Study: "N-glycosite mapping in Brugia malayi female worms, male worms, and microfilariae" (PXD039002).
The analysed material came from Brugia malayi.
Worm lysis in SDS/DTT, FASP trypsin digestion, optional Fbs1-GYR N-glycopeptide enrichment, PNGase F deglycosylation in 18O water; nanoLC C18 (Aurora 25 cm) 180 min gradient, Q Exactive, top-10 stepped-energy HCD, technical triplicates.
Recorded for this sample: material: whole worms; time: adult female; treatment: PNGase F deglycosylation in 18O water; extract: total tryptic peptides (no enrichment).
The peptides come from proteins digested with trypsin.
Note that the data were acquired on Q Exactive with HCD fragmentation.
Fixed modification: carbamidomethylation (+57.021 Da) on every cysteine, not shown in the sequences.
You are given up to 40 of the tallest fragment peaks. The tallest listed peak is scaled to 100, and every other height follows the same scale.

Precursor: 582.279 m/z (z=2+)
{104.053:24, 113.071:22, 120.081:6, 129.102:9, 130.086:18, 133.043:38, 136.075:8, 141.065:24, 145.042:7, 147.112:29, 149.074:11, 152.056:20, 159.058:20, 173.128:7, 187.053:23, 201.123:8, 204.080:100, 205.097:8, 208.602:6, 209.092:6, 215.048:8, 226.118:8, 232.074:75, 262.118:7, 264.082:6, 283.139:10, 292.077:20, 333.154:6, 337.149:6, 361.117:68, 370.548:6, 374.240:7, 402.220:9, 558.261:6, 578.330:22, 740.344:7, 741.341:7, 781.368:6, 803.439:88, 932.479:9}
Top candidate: CAEPQGFGAVK (99%)
Calculated monoisotopic mass: 1162.5441 Da
Backbone bonds with an ion: 5 of 10
Species: Brugia malayi
Specificity: one end was not made by the enzyme
Residues whose order the peaks leave open: C1-A2, P4-Q5, G6-F7, G8-V10
Assignments:
120.081	F immonium
129.102	y1-H2O
130.086	y1-NH3
133.043	a1
147.112	y1
204.080	a2
205.097	int. GF
226.118	int. PQ
232.074	b2
262.118	int. GFG
283.139	int. PQG
333.154	int. QGF
361.117	b3
374.240	y4
402.220	y8(2+)
578.330	y6
803.439	y8
932.479	y9